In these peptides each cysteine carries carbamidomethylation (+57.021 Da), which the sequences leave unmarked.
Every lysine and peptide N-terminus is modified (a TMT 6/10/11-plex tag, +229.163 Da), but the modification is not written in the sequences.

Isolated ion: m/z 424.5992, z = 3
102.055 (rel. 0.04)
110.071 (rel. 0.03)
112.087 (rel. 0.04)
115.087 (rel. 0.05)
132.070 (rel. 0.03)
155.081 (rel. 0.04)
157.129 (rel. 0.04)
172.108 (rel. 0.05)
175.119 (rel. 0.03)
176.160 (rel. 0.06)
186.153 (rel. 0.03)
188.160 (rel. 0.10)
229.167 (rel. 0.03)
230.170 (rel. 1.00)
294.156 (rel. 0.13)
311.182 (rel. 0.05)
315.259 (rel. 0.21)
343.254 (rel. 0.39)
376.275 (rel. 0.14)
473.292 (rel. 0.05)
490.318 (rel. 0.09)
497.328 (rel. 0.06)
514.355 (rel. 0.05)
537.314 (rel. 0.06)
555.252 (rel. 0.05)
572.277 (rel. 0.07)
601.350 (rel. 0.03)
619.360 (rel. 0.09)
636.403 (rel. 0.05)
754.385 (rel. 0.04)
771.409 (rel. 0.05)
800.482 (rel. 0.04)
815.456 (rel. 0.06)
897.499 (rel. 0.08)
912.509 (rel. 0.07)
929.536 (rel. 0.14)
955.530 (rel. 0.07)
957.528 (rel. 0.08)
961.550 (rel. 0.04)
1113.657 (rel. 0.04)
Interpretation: LPGRENK (confidence 99%)
PTMs: only the fixed ones; Chemical formula: C50[13C]8H100N14[15N]2O15; Calculated mass: 1270.7763 Da; Bond coverage: 5 of 6; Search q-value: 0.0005; From protein: Large ribosomal subunit protein eL18 (RPL18, Q07020); Residues: 72-78; Protein's organism: Homo sapiens
Matched peaks:
- 230.170: cleaved tag
- 343.254: b1
- 315.259: a1
- 929.536: y6
- 376.275: y1
- 490.318: y2
- 619.360: y3
- 912.509: y6-17
- 815.456: y5-17
- 497.328: b3
- 473.292: y2-17
- 311.182: PGR internal
- 636.403: b4-17
- 112.087: imm. R-17
- 102.055: imm. E
- 601.350: y3-18

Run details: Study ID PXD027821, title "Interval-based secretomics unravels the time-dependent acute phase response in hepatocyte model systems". Biological source: Homo sapiens. Conditions of this sample: material: secretome (cell culture supernatant). The proteins had been digested by trypsin. Spectra were acquired on Q Exactive.